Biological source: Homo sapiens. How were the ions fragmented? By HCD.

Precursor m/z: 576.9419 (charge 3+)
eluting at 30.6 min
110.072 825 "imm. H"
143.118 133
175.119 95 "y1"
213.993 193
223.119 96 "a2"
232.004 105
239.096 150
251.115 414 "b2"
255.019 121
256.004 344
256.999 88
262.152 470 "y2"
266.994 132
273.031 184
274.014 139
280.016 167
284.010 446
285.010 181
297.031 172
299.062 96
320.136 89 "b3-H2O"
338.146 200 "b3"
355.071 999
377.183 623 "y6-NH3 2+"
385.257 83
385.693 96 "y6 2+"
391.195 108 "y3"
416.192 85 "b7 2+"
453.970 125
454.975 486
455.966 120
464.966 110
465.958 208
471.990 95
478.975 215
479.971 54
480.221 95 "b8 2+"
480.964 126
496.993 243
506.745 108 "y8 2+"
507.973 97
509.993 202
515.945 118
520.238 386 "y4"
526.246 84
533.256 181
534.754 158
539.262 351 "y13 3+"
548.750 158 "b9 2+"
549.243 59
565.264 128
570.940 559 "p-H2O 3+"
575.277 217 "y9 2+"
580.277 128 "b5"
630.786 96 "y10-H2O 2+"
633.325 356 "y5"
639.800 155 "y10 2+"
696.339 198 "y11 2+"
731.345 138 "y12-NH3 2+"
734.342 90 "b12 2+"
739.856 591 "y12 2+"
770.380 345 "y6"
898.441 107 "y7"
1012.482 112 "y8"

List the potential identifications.
[Acetyl]-AHSIEHNQHIEESR
Confidence: confident
Next best: n/a